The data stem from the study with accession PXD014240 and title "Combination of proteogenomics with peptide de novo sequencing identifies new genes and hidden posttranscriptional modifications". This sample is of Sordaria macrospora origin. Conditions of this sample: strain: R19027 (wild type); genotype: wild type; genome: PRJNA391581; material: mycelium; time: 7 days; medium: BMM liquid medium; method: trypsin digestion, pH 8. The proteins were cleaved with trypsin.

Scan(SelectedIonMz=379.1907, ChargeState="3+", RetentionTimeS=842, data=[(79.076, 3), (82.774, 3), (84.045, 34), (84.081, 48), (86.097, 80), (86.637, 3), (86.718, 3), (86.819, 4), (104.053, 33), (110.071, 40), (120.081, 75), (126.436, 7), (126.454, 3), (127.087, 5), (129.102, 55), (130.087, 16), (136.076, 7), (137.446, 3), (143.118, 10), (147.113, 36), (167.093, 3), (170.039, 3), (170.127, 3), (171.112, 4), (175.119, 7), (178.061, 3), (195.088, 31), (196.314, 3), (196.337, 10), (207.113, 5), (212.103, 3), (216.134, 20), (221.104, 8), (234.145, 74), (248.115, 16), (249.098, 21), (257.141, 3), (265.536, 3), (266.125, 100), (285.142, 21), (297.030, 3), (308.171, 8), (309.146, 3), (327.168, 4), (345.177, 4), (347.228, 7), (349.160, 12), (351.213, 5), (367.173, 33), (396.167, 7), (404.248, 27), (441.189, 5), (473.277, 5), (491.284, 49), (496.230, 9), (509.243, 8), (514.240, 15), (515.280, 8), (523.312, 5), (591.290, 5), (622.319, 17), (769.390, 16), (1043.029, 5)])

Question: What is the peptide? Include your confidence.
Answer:
#1 TQHFMSGISK | 99%

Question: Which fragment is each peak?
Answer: {"immonium Q-NH3": 84.045, "immonium K-NH3": 84.081, "immonium L/I": 86.097, "immonium M": 104.053, "immonium H": 110.071, "immonium F": 120.081, "y1-H2O": 129.102, "y1-NH3": 130.087, "int(GI-CO)": 143.118, "y1": 147.113, "int(GI)": 171.112, "b2-H2O": 212.103, "y2-H2O": 216.134, "y2": 234.145, "int(QH)": 266.125, "int(SGIS)": 345.177, "y3": 347.228, "b3-H2O": 349.160, "b3": 367.173, "y4": 404.248, "y5-H2O": 473.277, "y5": 491.284, "b4-H2O": 496.230, "y9-NH3++": 509.243, "b4": 514.240, "y6": 622.319, "y7": 769.390}

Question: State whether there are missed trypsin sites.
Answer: It has none.

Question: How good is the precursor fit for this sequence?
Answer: The computed m/z is 379.1903; the error is therefore +1.0 ppm.

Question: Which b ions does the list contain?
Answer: b3 and b4.